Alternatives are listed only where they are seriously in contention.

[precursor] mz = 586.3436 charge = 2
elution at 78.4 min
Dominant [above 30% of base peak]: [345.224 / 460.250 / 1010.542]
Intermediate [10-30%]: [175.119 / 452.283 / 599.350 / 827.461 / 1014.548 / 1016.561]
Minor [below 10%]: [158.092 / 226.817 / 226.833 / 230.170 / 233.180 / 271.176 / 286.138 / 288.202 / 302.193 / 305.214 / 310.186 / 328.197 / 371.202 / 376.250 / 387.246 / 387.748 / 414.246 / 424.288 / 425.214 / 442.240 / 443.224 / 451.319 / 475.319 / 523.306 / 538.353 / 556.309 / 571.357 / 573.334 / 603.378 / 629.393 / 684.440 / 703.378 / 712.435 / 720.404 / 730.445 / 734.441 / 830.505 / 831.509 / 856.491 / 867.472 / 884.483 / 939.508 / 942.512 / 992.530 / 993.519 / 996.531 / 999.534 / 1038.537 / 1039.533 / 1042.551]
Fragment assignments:
- 175.119: y1 +R
- 288.202: y2 +I
- 345.224: y3 +G
- 460.250: y4 +N[+0.9840]
- 573.334: y5 +I
- 720.404: y6 +F
- 452.283: b1 +[+304.2071]-F
- 599.350: b2 +F
- 712.435: b3 +I
- 827.461: b4 +N[+0.9840]
- 884.483: b5 +G
- 158.092: y1-NH3
- 271.176: y2-NH3
- 328.197: y3-NH3
- 442.240: y4-H2O
- 443.224: y4-NH3
- 556.309: y5-NH3
- 703.378: y6-NH3
- 424.288: a1
- 571.357: a2
- 684.440: a3
- 856.491: a5
- 286.138: int(IN[+0.9840]G)
- 305.214: cleaved tag
Candidates, best first:
1. [+304.2071]-FFIN[+0.9840]GIR | 99%
Error: +0.4 ppm
Explained intensity: 62%
Measured neutral mass: 1170.673 Da
Residues the ladder does not order: none

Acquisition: The protease here was trypsin. MS/MS acquired on Orbitrap Fusion Lumos.